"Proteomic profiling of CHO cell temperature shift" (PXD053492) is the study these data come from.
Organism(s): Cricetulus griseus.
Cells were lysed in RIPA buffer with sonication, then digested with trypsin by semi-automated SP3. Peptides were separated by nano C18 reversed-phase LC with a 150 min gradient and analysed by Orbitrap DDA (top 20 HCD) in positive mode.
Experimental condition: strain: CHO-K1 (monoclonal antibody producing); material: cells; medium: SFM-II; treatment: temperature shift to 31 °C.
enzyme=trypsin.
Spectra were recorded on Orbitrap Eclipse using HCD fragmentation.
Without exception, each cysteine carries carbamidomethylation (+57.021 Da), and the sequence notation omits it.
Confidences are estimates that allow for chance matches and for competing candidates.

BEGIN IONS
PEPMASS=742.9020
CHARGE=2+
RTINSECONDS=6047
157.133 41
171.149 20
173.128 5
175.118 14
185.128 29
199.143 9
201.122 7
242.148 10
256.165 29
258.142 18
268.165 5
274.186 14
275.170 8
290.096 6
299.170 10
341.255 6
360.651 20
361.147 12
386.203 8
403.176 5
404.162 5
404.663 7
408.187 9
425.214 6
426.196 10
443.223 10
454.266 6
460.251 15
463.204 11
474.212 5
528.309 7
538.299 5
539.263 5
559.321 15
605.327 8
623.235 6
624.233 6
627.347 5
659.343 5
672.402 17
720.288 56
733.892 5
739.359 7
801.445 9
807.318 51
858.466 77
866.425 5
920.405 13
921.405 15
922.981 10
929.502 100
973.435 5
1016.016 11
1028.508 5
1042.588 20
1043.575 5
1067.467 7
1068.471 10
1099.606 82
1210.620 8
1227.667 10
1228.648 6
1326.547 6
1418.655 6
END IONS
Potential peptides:
1. SGLQGLAGEIVGEVR (0.99)
PTMs: none; Molecular formula: C63H109N19O22; Calculated monoisotopic mass: 1483.7995 Da; Precursor error: -6.7 ppm; Bonds covered: 11 of 14; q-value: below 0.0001
Peak labels: 175.12 -> y1; 274.19 -> y2; 460.25 -> y4; 559.32 -> y5; 672.40 -> y6; 801.45 -> y7; 858.47 -> y8; 929.50 -> y9; 1042.59 -> y10; 1099.61 -> y11; 1227.67 -> y12; 258.14 -> b3; 386.20 -> b4; 443.22 -> b5; 627.35 -> b7; 605.33 -> y12-H2O 2+; 425.21 -> b5-H2O; 426.20 -> b5-NH3; 538.30 -> b6-H2O; 242.15 -> internal-LQ; 299.17 -> internal-GLQ
Further peaks fit a co-eluting peptide: AIAISSDLQEEFISPCGACR [z=3] - 185.13 -> b2; 256.17 -> b3; 463.20 -> y4; 623.24 -> y5; 720.29 -> y6; 807.32 -> y7; 920.41 -> y8; 1067.47 -> y9